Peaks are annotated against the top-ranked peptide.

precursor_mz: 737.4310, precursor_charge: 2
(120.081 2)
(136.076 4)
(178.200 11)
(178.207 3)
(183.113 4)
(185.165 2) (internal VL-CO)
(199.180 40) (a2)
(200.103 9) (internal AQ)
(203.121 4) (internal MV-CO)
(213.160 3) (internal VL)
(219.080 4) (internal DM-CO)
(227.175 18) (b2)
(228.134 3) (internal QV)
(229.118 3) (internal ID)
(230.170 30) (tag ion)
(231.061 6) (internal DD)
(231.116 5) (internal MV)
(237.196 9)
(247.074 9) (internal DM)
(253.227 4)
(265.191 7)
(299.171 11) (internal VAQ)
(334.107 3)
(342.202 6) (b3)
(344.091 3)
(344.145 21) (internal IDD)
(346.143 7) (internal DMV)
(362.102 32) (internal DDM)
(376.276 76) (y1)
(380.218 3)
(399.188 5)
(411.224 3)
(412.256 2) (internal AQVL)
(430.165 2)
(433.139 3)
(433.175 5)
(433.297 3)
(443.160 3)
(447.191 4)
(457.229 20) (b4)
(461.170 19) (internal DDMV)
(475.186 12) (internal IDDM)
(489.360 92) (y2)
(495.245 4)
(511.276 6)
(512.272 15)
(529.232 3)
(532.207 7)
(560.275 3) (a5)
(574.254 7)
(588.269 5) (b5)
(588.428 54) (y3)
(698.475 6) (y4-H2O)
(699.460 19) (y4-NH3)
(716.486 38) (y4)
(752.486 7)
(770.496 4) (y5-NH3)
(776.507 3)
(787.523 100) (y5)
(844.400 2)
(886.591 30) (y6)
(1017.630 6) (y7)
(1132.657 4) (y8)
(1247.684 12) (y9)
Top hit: LIDDMVAQVLK(tmt)
Estimated confidence: near certain, 99%
Calculated mass: 1472.8475 Da; Intensity explained: 84%; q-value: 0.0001; Source protein: Isocitrate dehydrogenase [NADP], mitochondrial (Idh2, P54071); Location: 289-299

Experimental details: The sample is from Mus musculus. Conditions of this sample: run type: fraction series; material: liver; genotype: Hlcs floxed; time: 24 h fasted; tmt mix: eGFP-injected control and iCre-injected Hlcs liver knockout; fraction: 7. Protease for the digest: trypsin. Acquisition: HCD on Orbitrap Fusion Lumos.